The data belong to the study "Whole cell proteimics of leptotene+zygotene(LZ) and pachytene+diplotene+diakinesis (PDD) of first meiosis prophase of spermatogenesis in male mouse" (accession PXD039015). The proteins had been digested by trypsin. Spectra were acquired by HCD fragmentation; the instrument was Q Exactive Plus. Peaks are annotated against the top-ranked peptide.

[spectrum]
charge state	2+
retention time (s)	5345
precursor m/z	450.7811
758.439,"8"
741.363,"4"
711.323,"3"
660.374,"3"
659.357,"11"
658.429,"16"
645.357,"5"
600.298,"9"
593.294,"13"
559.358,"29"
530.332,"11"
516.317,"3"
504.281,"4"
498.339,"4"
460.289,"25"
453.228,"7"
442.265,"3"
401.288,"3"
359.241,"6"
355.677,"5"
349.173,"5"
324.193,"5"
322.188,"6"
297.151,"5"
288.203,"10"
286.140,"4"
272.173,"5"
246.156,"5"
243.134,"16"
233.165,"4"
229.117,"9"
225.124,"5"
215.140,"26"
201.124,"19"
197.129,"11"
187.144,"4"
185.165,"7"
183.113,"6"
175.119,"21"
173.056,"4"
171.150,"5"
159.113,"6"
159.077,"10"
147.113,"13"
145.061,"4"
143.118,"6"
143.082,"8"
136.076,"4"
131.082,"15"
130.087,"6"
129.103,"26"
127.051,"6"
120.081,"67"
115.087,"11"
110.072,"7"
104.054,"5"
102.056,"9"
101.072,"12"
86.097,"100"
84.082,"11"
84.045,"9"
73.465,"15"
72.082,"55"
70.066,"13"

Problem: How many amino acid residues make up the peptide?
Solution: Peptide length = 8 residues.

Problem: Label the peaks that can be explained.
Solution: 175.119 y1 +R, 246.156 y2 +A, 359.241 y3 +I, 460.289 y4 +T, 559.358 y5 +V, 658.429 y6 +V, 243.134 b2 +EL, 225.124 b2-18, 324.193 b3-18, 102.056 a1, 215.140 a2, 442.265 p-17^2, 183.113 int. VT-18, 201.124 int. VT, 72.082 V immonium, 84.045 E-18 immonium, 86.097 L/I immonium

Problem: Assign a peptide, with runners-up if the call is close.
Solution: ELVVTIAR (confidence 0.99)

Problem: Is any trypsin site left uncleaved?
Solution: No missed sites.

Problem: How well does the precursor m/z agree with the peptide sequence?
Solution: The calculated m/z equals 450.7793; accordingly, the error equals +4.0 ppm.